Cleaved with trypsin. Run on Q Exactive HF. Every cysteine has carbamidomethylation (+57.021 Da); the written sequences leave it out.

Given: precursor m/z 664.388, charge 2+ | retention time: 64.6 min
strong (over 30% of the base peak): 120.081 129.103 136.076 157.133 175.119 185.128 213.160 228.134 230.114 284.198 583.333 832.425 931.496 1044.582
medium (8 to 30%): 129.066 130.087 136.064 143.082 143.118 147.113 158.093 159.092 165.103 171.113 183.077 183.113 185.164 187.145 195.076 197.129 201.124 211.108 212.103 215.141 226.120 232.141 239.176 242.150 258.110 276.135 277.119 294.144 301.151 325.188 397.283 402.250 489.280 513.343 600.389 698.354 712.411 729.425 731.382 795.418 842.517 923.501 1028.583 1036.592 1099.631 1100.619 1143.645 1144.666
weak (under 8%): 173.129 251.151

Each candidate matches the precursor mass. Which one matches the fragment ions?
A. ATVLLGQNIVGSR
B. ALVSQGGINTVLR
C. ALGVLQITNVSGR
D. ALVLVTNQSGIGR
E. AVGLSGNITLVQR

ALVLVTNQSGIGR (D).

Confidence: confident
What each peak is: 175.119 -> y1, 232.141 -> y2, 402.250 -> y4, 489.280 -> y5, 731.382 -> y7, 832.425 -> y8, 931.496 -> y9, 1044.582 -> y10, 1143.645 -> y11, 185.128 -> b2, 284.198 -> b3, 397.283 -> b4, 158.093 -> y1-NH3, 157.133 -> a2, 228.134 -> int GIG